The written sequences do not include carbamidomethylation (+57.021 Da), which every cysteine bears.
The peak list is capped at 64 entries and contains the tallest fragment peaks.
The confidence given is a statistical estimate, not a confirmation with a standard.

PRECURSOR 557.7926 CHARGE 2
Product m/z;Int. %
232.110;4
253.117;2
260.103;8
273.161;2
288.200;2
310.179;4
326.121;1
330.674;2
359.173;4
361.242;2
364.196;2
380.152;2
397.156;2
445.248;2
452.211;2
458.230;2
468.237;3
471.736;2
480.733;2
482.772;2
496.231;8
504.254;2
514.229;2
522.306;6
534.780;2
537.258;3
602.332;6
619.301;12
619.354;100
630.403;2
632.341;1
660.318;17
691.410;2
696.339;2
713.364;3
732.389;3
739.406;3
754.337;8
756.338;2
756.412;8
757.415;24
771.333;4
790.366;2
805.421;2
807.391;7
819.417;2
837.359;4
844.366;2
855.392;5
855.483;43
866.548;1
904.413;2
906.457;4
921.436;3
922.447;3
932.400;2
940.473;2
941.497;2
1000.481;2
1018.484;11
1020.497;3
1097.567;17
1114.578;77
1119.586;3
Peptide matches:
1. CVVHPFLSR: 98%
Precursor error: -4.2 ppm; Bond coverage: 5 of 8; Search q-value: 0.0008; Source protein: Valine--tRNA ligase (Vars1, Q9Z1Q9); Neutral mass: 1113.571 Da; Order taken from the database: C1-V2, F6-S8
Marked peaks:
232.110 a2
260.103 b2
310.179 y5^2
359.173 b3
468.237 a4
496.231 b4
522.306 y4
602.332 y5-17
619.354 y5
756.412 y6
855.483 y7
922.447 b8-18
940.473 b8
1114.578 p

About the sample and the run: Organism(s): Mus musculus. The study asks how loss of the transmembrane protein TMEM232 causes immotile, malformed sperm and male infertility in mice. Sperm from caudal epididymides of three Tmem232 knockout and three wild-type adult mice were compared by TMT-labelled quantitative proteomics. Recorded for this sample: material: sperm from caudal epididymis; time: 8 weeks old; multiplexed genotypes: Tmem232 knockout and wild type. Digested with trypsin. Mass spectrometer used: timsTOF Pro. Processing: isotope clusters collapsed and converted to charge 1; other peaks left as measured.